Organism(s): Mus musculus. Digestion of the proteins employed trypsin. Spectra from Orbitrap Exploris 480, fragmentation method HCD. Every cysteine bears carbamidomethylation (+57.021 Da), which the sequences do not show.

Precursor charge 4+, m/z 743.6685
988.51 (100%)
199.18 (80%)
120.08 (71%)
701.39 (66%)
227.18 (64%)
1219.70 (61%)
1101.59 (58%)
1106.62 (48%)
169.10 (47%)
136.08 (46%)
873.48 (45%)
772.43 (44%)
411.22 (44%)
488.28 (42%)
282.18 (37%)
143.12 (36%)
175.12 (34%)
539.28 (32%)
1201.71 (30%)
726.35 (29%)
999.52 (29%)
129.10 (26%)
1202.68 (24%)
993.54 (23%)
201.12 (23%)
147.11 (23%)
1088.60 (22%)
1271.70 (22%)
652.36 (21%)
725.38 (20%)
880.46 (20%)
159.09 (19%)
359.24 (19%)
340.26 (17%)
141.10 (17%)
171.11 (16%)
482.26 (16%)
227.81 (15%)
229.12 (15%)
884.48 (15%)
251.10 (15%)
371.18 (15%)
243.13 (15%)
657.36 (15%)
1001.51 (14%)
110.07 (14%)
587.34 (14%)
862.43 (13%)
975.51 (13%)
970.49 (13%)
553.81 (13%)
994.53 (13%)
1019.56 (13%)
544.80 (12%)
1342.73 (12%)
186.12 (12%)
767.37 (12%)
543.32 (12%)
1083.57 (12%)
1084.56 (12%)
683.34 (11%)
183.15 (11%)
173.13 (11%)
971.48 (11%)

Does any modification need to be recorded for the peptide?
None to report.

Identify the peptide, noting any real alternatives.
LLLLDLSHNSIPALEAGILDTANVEALR (very strong)

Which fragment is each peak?
* 110.07 = immonium H
* 141.10 = internal-PA-CO
* 143.12 = internal-GI-CO
* 169.10 = internal-PA
* 171.11 = internal-GI
* 173.13 = internal-LS-CO
* 175.12 = y1
* 199.18 = a2
* 201.12 = internal-LS
* 227.18 = b2
* 229.12 = internal-LD
* 243.13 = internal-LE
* 282.18 = internal-IPA
* 340.26 = b3
* 359.24 = y3
* 411.22 = internal-PALE
* 482.26 = internal-PALEA
* 488.28 = y4
* 539.28 = internal-PALEAG
* 553.81 = b10++
* 587.34 = y5
* 701.39 = y6
* 772.43 = y7
* 873.48 = y8
* 970.49 = y9-H2O
* 971.48 = y9-NH3
* 988.51 = y9
* 1083.57 = y10-H2O
* 1084.56 = y10-NH3
* 1088.60 = b10-H2O
* 1101.59 = y10
* 1106.62 = b10
* 1201.71 = b11-H2O
* 1202.68 = b11-NH3
* 1219.70 = b11
* 1271.70 = y12
* 1342.73 = y13

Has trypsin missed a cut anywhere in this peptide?
None were missed.

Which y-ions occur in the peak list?
y1, y3, y4, y5, y6, y7, y8, y9, y10, y12 and y13.

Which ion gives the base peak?
The m/z 988.51 peak is y9, meaning the last 9 residues (DTANVEALR), charge 1+.

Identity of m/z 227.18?
Assignment for m/z 227.18: b2, i.e. the first 2 residues (LL), charge 1+.